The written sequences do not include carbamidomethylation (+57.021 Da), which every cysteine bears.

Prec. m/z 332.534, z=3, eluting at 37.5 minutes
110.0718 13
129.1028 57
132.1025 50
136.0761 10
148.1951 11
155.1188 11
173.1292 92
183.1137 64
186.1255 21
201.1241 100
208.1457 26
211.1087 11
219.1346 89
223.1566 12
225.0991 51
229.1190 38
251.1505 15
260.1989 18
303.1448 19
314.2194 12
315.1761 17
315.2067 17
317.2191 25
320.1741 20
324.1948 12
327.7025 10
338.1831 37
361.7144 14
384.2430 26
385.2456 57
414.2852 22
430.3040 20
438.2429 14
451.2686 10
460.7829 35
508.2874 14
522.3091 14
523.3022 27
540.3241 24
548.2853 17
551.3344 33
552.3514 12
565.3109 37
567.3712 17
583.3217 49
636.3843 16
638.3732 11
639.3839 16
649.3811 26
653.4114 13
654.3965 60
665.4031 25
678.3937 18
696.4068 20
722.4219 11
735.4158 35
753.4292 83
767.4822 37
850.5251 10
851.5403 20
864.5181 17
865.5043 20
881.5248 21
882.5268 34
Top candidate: EVISHIGKL
Match confidence: near certain, 99%
Cleavages seen: 7 of 8
Source protein: Syntaxin-18 (STX18, Q9P2W9)
Location: 55-63
Species: Homo sapiens
Precursor neutral mass: 994.580 Da
Order not fixed by the main ion series: S4-H5
Labelled peaks: [(110.0718, "immonium H"), (132.1025, "y1"), (186.1255, "internal GK"), (201.1241, "a2"), (211.1087, "b2-H2O"), (223.1566, "internal HI-CO"), (225.0991, "internal SH"), (229.1190, "b2"), (251.1505, "internal HI"), (260.1989, "y2"), (317.2191, "y3"), (320.1741, "internal ISH-H2O"), (324.1948, "b3-H2O"), (327.7025, "y6++"), (338.1831, "internal ISH"), (384.2430, "y7++"), (414.2852, "z4"), (430.3040, "y4"), (451.2686, "internal ISHI"), (548.2853, "b5-H2O"), (552.3514, "z5+H"), (583.3217, "c5"), (636.3843, "y6-H2O"), (638.3732, "z6"), (639.3839, "z6+H"), (654.3965, "y6"), (696.4068, "c6"), (753.4292, "c7"), (767.4822, "y7"), (850.5251, "z8"), (851.5403, "z8+H"), (881.5248, "c8")]

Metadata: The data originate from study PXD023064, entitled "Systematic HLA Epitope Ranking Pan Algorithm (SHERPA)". The biological source of the sample is Homo sapiens. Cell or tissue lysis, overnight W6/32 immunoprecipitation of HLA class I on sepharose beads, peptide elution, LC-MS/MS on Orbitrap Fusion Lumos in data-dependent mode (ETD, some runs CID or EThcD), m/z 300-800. These are peptides measured without any protease digest. Instrument and fragmentation method: Orbitrap Fusion Lumos, EThcD.